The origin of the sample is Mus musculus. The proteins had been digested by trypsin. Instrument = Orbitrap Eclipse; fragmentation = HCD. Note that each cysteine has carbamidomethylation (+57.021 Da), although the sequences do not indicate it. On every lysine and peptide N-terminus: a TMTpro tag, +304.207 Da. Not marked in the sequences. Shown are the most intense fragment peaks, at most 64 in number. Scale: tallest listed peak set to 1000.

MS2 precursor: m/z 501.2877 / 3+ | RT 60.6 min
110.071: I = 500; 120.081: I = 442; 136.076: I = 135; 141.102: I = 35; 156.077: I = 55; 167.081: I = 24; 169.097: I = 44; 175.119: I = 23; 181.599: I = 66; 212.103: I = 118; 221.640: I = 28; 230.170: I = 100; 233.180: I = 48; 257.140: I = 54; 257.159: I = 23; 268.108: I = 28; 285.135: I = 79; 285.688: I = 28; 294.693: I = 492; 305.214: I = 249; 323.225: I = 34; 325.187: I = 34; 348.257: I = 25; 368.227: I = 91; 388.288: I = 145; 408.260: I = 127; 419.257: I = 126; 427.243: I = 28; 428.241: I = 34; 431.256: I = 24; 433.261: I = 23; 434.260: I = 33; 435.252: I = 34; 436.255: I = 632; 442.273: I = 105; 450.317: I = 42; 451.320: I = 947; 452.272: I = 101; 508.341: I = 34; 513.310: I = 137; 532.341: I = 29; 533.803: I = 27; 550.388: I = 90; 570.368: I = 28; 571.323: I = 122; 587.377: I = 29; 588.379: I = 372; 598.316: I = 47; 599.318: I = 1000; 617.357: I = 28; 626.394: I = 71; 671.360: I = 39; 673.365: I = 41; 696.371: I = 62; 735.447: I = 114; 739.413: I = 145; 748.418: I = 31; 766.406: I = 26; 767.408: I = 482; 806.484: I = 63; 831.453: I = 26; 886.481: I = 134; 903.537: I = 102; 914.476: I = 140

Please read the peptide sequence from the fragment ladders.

Precursor m/z = 501.2877, charge = 3+, neutral mass = 1500.841 Da.

y ions, from the C-terminus, starting at water plus a proton (19.018):
y1 451.320: +432.302 = K(+304.21)
y2 588.379: +137.059 = H
y3 735.447: +147.068 = F
y4 806.484: +71.037 = A
y5 903.537: +97.053 = P
From the last y ion to the whole peptide (MH+): 598.31 = a gap that may be F + M(+15.99), or M + Y, after taking off the terminal +304.21 (this step gives no order)

From the N-terminus, the b series, with one proton (1.007) as its origin:
b1 436.255: +435.248 = M with the terminal +304.21
b2 599.318: +163.063 = Y
b3 696.371: +97.053 = P
b4 767.408: +71.037 = A
b5 914.476: +147.068 = F
What is left from the last b ion to MH+ less water: 569.36 = a gap that may be H + K(+304.21) (this step gives no order)

Calculated mass 1500.841 Da; matched peptide MYPAFHK.

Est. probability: 99%
Fragment ions: 110.071: imm(H); 120.081: imm(F); 136.076: imm(Y); 141.102: PA-CO internal; 169.097: PA internal; 257.140: FH-CO internal; 285.135: FH internal; 294.693: y2^2; 305.214: intact tag; 368.227: y3^2; 408.260: a1; 436.255: b1; 451.320: y1; 452.272: y5^2; 533.803: y6^2; 570.368: y2-H2O; 571.323: a2; 588.379: y2; 599.318: b2; 696.371: b3; 735.447: y3; 739.413: a4; 767.408: b4; 806.484: y4; 886.481: a5; 903.537: y5; 914.476: b5